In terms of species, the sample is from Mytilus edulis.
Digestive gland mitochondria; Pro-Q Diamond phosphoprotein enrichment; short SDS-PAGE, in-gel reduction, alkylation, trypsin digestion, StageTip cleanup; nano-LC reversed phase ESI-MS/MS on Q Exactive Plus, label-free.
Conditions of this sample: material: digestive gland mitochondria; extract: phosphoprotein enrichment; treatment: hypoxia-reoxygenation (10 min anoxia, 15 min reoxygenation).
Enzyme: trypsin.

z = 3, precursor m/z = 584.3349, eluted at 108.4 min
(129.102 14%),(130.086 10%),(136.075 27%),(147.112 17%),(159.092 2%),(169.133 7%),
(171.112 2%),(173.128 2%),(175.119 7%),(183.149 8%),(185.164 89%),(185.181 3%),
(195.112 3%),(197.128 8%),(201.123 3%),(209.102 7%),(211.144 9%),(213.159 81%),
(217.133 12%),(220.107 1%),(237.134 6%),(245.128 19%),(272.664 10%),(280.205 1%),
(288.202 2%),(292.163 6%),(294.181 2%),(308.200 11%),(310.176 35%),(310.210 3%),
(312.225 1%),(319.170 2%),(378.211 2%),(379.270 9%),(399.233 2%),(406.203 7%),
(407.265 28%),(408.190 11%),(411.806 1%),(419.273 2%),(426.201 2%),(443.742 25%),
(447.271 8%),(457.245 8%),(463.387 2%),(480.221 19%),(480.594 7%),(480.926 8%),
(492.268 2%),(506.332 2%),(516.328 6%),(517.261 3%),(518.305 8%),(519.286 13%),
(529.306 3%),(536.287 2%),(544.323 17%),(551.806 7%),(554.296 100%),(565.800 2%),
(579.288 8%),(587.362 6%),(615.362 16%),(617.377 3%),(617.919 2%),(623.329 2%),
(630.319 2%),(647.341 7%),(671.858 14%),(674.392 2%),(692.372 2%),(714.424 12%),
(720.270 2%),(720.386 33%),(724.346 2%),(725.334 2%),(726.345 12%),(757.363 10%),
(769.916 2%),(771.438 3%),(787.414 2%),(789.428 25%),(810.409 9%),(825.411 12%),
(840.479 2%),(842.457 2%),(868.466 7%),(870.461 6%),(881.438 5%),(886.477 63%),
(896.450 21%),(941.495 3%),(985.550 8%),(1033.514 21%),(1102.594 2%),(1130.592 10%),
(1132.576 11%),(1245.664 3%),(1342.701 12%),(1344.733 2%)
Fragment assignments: y4 at 554.296 | a2 at 185.164 | b2 at 213.159 | y2 at 310.176 | y13 2+ at 720.386 | int(LVPP) at 407.265 | immonium Y at 136.075 | y9 at 1033.514 | y8 at 896.450 | int(PF) at 245.128 | y1 at 147.112 | int(PPIVH) at 544.323 | int(PPIVHA) at 615.362 | y1-H2O at 129.102 | y12 2+ at 671.858 | int(PF-CO) at 217.133 | y6 at 726.345 | y12 at 1342.701 | y7 at 825.411 | int(PFY) at 408.190 | y10 at 1132.576 | y1-NH3 at 130.086 | int(PI) at 211.144 | int(PI-CO) at 183.149 | int(VP) at 197.128 | y3 at 457.245 | int(PIVHA) at 518.305 | y13 3+ isotope at 480.926 | int(PIVH) at 447.271 | int(VP-CO) at 169.133 | y13 3+ at 480.594 | int(HA) at 209.102 | y2-H2O at 292.163 | int(VH) at 237.134 | int(LVP) at 310.210 | int(PIVHAV) at 617.377 | int(PP) at 195.112 | y9 2+ at 517.261 | y11 at 1245.664 | int(VPP) at 294.181 | y4-H2O at 536.287 | b5 at 506.332 | b8-H2O 2+ at 419.273 | y14 2+ at 769.916 | y11 2+ at 623.329 | int(AV) at 171.112 | b3 at 312.225
Sequence: VLVPPIVHAVGDPFYK (confidence 0.99)
Mods: none; Chemical formula: C86H131N19O20; Calculated mass: 1749.9818 Da; Bonds covered: 13 of 15; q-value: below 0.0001; Organism: Mytilus edulis; Order not shown by the fragments: V1-L2, G11-D12